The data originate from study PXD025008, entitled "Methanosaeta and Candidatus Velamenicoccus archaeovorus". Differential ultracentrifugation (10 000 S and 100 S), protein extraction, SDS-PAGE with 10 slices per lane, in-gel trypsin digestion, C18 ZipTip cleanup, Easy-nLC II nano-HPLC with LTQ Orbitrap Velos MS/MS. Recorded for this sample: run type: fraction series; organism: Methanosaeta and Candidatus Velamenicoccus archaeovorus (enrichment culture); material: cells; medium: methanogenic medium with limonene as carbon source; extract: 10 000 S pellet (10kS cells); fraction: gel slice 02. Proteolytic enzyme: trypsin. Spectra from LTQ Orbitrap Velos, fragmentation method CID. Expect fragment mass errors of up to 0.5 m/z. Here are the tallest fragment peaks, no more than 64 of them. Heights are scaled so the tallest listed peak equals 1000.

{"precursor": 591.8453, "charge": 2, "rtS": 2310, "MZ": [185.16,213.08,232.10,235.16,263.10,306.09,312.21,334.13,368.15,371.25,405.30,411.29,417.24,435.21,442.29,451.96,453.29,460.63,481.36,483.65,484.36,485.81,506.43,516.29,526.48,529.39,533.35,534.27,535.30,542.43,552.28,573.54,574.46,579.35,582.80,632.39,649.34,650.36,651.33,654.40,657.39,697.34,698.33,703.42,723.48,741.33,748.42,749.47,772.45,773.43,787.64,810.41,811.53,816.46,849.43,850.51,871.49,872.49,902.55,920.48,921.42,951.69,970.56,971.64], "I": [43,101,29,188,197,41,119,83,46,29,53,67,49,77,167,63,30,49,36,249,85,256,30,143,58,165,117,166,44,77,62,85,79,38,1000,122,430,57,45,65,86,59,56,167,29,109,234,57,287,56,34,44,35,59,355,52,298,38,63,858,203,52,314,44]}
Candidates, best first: {"VIVVDQSPIGR": "confident"}
Modified residues: none; Molecular formula: C52H91N15O16; Precursor mass error: -0.7 ppm; Intensity explained: 42%; Bond coverage: 8 of 10; Observed mass: 1181.676 Da; Residues the ladder does not order: P8-I9, G10-R11
Peak assignments:
ion	m/z
y2 +GR	232.10
y4 +PI	442.29
y5 +S	529.39
y6 +Q	657.39
y7 +D	772.45
y8 +V	871.49
y9 +V	970.56
y9²⁺	485.81
y10²⁺ +I	542.43
b2 +VI	213.08
b3 +V	312.21
b4 +V	411.29
b5 +D	526.48
b6 +Q	654.40
b7 +S	741.33
b9 +PI	951.69
y10-H2O²⁺	533.35
b7-H2O	723.48
a2	185.16
parent-H2O²⁺	582.80
y7 13C	773.43
y8 13C	872.49
y9 13C	971.64